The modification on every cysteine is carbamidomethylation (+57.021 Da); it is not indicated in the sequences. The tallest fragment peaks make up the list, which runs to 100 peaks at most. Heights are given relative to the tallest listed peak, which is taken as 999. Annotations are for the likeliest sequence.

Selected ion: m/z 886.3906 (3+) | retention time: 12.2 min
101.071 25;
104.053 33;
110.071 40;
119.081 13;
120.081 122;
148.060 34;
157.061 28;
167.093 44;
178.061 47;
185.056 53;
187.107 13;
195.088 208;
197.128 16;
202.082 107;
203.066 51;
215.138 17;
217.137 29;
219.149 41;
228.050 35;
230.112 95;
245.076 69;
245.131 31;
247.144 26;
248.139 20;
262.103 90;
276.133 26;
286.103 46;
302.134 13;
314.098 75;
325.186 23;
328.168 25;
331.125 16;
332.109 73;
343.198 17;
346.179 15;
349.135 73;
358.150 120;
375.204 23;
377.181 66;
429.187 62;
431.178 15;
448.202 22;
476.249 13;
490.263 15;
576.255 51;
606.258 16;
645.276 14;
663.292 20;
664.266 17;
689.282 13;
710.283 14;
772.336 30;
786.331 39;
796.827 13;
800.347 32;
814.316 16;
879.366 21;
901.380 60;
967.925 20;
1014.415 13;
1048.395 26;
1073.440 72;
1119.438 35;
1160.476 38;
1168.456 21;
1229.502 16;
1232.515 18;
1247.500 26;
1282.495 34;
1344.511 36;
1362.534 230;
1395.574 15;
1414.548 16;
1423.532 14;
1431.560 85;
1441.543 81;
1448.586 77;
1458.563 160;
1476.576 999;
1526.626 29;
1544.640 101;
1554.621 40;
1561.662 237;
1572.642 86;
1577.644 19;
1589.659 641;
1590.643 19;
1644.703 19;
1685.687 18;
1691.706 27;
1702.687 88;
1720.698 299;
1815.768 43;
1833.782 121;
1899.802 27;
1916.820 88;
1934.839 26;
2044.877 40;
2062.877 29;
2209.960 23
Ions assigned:
m/z 101.071: imm(Q)
m/z 104.053: imm(M)
m/z 110.071: imm(H)
m/z 120.081: imm(F)
m/z 148.060: y1
m/z 167.093: a2
m/z 185.056: internal-DS-18
m/z 187.107: internal-VS
m/z 195.088: b2
m/z 197.128: internal-LT-18
m/z 202.082: internal-SN
m/z 203.066: internal-DS
m/z 215.138: internal-LT
m/z 217.137: internal-IM-28
m/z 219.149: internal-FV-28
m/z 230.112: internal-TQ
m/z 245.076: y2-17
m/z 245.131: internal-IM
m/z 247.144: internal-FV
m/z 248.139: internal-QF-28
m/z 262.103: y2
m/z 276.133: internal-QF
m/z 325.186: internal-LTQ-18
m/z 328.168: internal-MLT-18
m/z 331.125: y3-18
m/z 332.109: y3-17
m/z 343.198: internal-LTQ
m/z 346.179: internal-MLT
m/z 349.135: y3
m/z 358.150: b3
m/z 375.204: internal-QFV
m/z 377.181: internal-TQF
m/z 429.187: b4
m/z 431.178: y4-17
m/z 448.202: y4
m/z 476.249: internal-TQFV
m/z 490.263: internal-LTQF
m/z 576.255: b5
m/z 645.276: b6-18
m/z 663.292: b6
m/z 786.331: b15-18(2+)
m/z 800.347: b7
m/z 967.925: b18(2+)
m/z 1073.440: b10
m/z 1160.476: b11
m/z 1229.502: b12-18
m/z 1247.500: b12
m/z 1344.511: b13-18
m/z 1362.534: b13
m/z 1448.586: a14
m/z 1458.563: b14-18
m/z 1476.576: b14
m/z 1561.662: a15
m/z 1572.642: b15-17
m/z 1589.659: b15
m/z 1702.687: b16-18
m/z 1720.698: b16
m/z 1815.768: b17-18
m/z 1833.782: b17
m/z 1916.820: b18-18
m/z 1934.839: b18
m/z 2044.877: b19-18
m/z 2062.877: b19
m/z 2209.960: b20
Best match: GHYAFSHTGDSSDNIMLTQFVSNE (almost certain, 99%)
Modifications: none | Monoisotopic mass: 2656.1500 Da | Error: -0.0 ppm | Explained intensity: 83% | Order not fixed by the main ion series: G1-H2, T8-D10

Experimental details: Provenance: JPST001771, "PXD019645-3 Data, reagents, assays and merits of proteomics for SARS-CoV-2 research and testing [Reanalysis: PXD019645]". The sample: material: cells. Protease for the digest: trypsin. The spectra were recorded on Orbitrap Fusion Lumos.